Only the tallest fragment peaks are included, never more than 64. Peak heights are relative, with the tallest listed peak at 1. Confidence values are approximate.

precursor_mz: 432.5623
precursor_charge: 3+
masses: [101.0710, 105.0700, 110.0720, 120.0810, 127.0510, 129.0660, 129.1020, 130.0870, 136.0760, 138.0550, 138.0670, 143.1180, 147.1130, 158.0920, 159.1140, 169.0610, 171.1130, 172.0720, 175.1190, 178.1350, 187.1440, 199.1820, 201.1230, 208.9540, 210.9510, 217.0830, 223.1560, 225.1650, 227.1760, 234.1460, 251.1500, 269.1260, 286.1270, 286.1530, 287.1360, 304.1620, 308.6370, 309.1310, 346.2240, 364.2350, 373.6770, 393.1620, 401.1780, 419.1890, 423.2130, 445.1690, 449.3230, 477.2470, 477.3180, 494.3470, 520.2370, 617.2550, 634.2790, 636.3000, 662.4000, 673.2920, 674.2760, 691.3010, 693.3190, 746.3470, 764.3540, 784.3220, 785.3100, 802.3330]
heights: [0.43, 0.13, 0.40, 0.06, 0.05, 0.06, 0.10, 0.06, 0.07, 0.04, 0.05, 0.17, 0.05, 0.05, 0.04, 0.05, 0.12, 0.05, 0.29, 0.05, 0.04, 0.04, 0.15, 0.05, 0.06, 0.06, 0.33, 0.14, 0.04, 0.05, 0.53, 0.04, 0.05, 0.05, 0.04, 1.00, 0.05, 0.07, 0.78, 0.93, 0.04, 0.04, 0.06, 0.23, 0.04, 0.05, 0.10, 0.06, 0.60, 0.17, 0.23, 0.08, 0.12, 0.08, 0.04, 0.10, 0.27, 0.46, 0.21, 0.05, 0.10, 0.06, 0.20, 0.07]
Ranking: {"HILIQGNTDER": "99%"}
Chemical formula: C54H90N18O19
Theoretical neutral mass: 1294.6630 Da
Error: +1.6 ppm
Matched intensity: 73%
Source protein: Peptidoglycan-associated lipoprotein (pal, A0AAW9D4J5)
Position in protein: 96-106
Peak assignments: y(2) at 304.1620; b(3) at 364.2350; b(3)-H2O at 346.2240; b(4) at 477.3180; b(2) at 251.1500; y(6) at 691.3010; imm(Q) at 101.0710; imm(H) at 110.0720; a(2) at 223.1560; y(1) at 175.1190; y(6)-NH3 at 674.2760; y(4) at 520.2370; y(3) at 419.1890; y(5) at 634.2790; a(4) at 449.3230; y(6)-H2O at 673.2920; y(5)-NH3 at 617.2550; y(7)-NH3 at 802.3330; y(5)-NH3²⁺ at 309.1310; y(3)-H2O at 401.1780; int. TD at 217.0830; int. GN at 172.0720; y(1)-NH3 at 158.0920; y(5)-H2O²⁺ at 308.6370; y(2)-H2O at 286.1530; b(6) at 662.4000; int. IL-CO at 199.1820; y(2)-NH3 at 287.1360; int. IL at 227.1760

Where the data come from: The study covers Homo sapiens and Burkholderia thailandensis. Conditions of this sample: extract: total lysate (input); fraction: gel band 10. The digesting enzyme was trypsin. Acquisition instrument: Q Exactive.